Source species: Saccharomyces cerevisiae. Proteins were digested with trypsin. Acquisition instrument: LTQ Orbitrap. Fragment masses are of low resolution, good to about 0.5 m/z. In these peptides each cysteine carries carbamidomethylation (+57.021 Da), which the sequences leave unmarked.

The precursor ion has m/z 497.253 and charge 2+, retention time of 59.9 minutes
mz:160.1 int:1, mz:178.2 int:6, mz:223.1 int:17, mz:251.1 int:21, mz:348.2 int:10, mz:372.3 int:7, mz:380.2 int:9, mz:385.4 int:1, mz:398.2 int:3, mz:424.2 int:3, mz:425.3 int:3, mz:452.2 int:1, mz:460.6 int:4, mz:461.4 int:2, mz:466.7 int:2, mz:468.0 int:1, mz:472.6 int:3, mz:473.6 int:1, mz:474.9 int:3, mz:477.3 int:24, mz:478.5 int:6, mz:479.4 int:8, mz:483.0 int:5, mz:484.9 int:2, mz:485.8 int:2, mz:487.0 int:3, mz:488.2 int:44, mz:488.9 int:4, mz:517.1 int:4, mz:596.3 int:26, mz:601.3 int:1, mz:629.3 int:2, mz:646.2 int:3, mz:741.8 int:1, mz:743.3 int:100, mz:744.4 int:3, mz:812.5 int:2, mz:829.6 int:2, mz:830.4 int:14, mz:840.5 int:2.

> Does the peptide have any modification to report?
Yes. To report: a heavy SILAC label on K9.

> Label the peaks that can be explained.
596.3 = y6 | 743.3 = y7 | 372.3 = y7++ | 830.4 = y8 | 251.1 = b2 | 398.2 = b3 | 380.2 = b3-H2O | 223.1 = a2 or y2-NH3 | 488.2 = precursor-H2O++ | 744.4 = y7 13C

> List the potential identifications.
YSFLEGGSK[+6.0201], 98%

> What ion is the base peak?
The m/z 743.3 peak is y7, meaning the last 7 residues (FLEGGSK), charge 1+.

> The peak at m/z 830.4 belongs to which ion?
m/z 830.4 represents y8, namely the last 8 residues (SFLEGGSK), charge 1+.